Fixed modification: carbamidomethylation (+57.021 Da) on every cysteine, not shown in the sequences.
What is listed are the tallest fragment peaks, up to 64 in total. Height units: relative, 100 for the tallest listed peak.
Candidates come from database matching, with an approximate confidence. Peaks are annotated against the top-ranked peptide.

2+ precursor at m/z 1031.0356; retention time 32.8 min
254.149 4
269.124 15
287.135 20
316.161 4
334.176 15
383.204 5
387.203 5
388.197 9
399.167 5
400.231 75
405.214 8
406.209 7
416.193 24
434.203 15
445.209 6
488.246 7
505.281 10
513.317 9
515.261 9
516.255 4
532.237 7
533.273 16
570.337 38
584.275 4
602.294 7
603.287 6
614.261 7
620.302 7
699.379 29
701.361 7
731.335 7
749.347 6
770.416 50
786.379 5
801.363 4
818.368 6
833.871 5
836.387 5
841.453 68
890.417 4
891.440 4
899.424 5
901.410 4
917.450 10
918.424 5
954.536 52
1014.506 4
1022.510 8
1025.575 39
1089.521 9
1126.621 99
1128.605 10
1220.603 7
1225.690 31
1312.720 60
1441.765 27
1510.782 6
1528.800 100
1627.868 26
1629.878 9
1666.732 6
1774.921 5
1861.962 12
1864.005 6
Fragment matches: 1528.800 (y15), 1126.621 (y11), 400.231 (y3), 841.453 (y8), 1312.720 (y13), 954.536 (y9), 770.416 (y7), 1025.575 (y10), 570.337 (y5), 1225.690 (y12), 699.379 (y6), 1441.765 (y14), 1627.868 (y16), 416.193 (b4-18), 287.135 (b3), 533.273 (b5), 434.203 (b4), 334.176 (SFV internal), 269.124 (b3-18), 1861.962 (y18), 505.281 (a5), 515.261 (b5-18), 1089.521 (b11-18), 513.317 (y4), 731.335 (b7-18), 620.302 (b6), 406.209 (a4), 602.294 (b6-18), 749.347 (b7), 818.368 (b8-18), 1510.782 (y15-18), 918.424 (b9-17), 1774.921 (y17), 836.387 (b8), 383.204 (y3-17)
Match: AQSFVSESVTALAAEGLPQR [0.99]
Modifications: none | Precursor error: +1.4 ppm | Cleavages seen: 16 of 19 | Protein match: Co-chaperone DjlA N-terminal domain-containing protein (MXAN_5979, Q1CZQ9) | Residues: 195-214 | Protein's organism: Myxococcus xanthus | Measured neutral mass: 2060.057 Da

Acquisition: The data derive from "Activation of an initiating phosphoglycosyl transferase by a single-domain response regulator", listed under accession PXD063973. The sample material stems from Myxococcus xanthus DK 1622. Conditions of this sample: strain: DK1622 background; material: cells. Enzymatic digestion was performed using trypsin. The instrument was Orbitrap Exploris 480, and the fragmentation method was HCD.